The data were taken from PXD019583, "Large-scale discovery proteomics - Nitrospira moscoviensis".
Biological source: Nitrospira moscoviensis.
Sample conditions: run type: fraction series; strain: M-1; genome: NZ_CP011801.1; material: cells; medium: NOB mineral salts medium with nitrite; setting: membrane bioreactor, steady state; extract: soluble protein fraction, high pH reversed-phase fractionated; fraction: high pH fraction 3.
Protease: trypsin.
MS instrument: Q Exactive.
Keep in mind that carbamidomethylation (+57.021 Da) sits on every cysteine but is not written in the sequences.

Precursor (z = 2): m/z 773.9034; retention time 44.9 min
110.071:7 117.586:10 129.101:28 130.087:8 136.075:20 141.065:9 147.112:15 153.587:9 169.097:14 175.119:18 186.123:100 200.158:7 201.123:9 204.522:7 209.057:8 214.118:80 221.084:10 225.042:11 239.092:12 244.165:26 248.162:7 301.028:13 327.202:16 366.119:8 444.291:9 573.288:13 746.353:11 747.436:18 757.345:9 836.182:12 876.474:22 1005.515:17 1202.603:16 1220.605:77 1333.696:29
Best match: NVIGGTEETTTGVIR (confidence 99%)
Elemental formula: C64H111N19O25
Mass error: -4.9 ppm
Share of listed intensity explained: 60%
Bonds covered: 7 of 14
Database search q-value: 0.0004
Protein match: Adenosylhomocysteinase (ahcY, A0A0K2G8F8)
Location: 143-157
Organism: Nitrospira moscoviensis
Ion assignments:
175.119	y_1
186.123	a_2
214.118	b_2
327.202	b_3
444.291	y_4
573.288	y_11-H2O++
747.436	y_7
876.474	y_8
1005.515	y_9
1202.603	y_12-H2O
1220.605	y_12
1333.696	y_13